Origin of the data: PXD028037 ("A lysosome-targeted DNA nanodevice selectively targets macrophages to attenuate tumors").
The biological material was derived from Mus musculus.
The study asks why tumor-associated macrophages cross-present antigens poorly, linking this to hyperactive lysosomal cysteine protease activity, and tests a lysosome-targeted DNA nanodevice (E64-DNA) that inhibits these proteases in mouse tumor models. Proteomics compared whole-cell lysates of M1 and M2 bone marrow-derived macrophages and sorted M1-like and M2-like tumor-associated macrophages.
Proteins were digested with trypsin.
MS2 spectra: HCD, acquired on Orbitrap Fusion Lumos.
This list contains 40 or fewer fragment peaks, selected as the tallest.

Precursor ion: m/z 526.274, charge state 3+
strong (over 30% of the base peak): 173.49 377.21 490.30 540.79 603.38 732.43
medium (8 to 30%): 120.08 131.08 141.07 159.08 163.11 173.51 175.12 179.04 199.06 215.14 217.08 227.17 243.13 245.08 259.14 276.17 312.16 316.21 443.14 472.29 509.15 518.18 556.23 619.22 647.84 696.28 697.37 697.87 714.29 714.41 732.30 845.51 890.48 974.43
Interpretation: GTDEDTLIEILTTR [99%]
Formula: C66H113N17O27
Intensity explained: 72%
Bonds covered: 10 of 13
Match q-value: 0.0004
From protein: Annexin A1 (Anxa1, P10107)
Position in protein: 131-144
Taxon: Mus musculus
Residues whose order the peaks leave open: G1-T2, D3-D5
Interpreted peaks: 175.12 y1 | 276.17 y2 | 377.21 y3 | 490.30 y4 | 603.38 y5 | 732.43 y6 | 845.51 y7 | 159.08 b2 | 518.18 b5 | 619.22 b6 | 732.30 b7 | 974.43 b9 | 259.14 y2-NH3 | 472.29 y4-H2O | 714.41 y6-H2O | 141.07 b2-H2O | 714.29 b7-H2O | 131.08 a2 | 215.14 int(TL) | 217.08 int(TD) | 227.17 int(LI) | 243.13 int(IE) | 245.08 int(DE)